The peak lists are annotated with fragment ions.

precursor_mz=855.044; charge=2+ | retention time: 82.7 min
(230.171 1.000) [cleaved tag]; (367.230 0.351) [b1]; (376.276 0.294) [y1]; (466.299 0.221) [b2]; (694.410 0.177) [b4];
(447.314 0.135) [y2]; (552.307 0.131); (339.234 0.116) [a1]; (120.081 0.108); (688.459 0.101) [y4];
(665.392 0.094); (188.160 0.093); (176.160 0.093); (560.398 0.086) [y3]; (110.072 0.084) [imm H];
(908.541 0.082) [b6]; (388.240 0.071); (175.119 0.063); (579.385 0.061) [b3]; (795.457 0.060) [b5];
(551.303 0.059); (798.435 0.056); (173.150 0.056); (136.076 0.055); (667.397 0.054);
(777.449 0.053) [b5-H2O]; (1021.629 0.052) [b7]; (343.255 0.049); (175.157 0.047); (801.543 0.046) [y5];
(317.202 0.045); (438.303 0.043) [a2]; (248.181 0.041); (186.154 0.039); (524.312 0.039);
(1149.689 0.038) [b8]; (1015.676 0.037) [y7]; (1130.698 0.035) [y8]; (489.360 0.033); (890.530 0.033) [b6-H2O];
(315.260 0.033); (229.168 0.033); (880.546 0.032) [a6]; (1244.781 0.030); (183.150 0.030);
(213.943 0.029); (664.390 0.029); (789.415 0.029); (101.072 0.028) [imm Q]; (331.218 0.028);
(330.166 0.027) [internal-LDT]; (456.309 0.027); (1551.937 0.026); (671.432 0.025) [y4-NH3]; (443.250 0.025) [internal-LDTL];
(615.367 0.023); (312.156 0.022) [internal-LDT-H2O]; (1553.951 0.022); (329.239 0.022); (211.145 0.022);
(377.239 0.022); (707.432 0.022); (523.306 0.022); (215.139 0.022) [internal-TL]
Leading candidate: [+229.1629]-HVLDTLIQLAK[+229.1629]
Chance of being right: 0.99
Next best: n/a
Mods: a TMT 6/10/11-plex tag on the N-terminus and a TMT 6/10/11-plex tag on K11 | Formula: C73[13C]8H139N17[15N]2O20 | Calculated monoisotopic mass: 1708.0653 Da | Bond coverage: 10 of 10 | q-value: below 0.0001 | Source protein: E3 ubiquitin-protein ligase HUWE1 (Huwe1, Q7TMY8) | Taxon: Mus musculus | Measured neutral mass: 1708.073 Da

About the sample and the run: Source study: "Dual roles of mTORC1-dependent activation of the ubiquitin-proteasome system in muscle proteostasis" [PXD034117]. Source species: Mus musculus. Recorded for this sample: material: skeletal muscle. The protease here was trypsin. Instrument = Q Exactive HF.